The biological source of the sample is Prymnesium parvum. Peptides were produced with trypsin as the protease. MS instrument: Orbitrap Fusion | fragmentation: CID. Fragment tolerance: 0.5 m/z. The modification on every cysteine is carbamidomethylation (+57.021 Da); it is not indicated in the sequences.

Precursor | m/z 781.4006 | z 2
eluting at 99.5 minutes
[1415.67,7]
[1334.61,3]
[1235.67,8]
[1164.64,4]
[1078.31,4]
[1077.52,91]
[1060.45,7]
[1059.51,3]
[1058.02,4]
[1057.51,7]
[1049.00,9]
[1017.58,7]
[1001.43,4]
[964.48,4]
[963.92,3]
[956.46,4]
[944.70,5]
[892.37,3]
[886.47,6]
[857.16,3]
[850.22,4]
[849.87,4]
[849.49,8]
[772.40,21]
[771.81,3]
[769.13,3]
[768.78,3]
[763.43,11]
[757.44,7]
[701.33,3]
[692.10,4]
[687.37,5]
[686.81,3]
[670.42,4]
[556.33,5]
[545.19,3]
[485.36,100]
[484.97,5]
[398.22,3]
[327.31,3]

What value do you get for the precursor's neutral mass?
1560.787 Da, from (m/z − 1.00728) × 2.

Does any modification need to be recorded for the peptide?
No, none.

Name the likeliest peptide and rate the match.
NLVAFMESNAPLQK (confidence 0.99)

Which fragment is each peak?
327.31 [b3]; 398.22 [b4]; 485.36 [y4]; 545.19 [b5]; 556.33 [y5]; 670.42 [y6]; 757.44 [y7]; 772.40 [precursor-H2O^2]; 886.47 [y8]; 892.37 [b8]; 1017.58 [y9]; 1059.51 [b10-H2O]; 1060.45 [b10-NH3]; 1077.52 [b10]; 1164.64 [y10]; 1235.67 [y11]; 1334.61 [y12]; 1415.67 [b13]